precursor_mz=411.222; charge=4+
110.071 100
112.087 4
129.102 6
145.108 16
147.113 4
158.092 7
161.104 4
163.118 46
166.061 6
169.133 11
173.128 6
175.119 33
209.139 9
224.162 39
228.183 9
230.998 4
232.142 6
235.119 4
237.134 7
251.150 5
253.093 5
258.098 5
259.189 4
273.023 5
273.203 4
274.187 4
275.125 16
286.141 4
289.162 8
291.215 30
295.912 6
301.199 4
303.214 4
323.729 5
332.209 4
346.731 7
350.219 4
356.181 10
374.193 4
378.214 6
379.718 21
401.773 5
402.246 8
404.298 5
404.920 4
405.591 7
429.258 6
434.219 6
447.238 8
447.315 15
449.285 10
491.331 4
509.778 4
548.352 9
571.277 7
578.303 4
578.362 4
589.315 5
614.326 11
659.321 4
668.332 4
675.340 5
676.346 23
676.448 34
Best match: HHVLHDQNVDK(+144.10)R
Match confidence: secure
Modified residues: an iTRAQ 4-plex tag on K11
Calculated monoisotopic mass: 1640.8617 Da
Backbone bonds with an ion: 7 of 11
Protein match: 2-oxoglutarate dehydrogenase complex component E1 (Ogdh, Q60597)
Location: 687-698
Taxon: Mus musculus
Observed mass: 1640.859 Da
Stretches of unproven order: D6-Q7, N8-D10
Explained peaks: 175.12 -> y1 | 447.32 -> y2 | 224.16 -> y2 2+ | 509.78 -> y7 2+ | 578.30 -> y8 2+ | 275.13 -> b2 | 374.19 -> b3 | 434.22 -> b7 2+ | 158.09 -> y1-NH3 | 379.72 -> y5-NH3 2+ | 356.18 -> b3-H2O | 350.22 -> internal-HVL | 110.07 -> imm(H) | 112.09 -> imm(R-NH3) | 145.11 -> intact tag

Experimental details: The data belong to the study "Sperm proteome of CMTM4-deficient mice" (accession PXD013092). Taxonomy: Mus musculus. Recorded for this sample: material: sperm; itraq mix: Cmtm4 knockout and wild type. Digest: trypsin. Spectra were acquired on Q Exactive.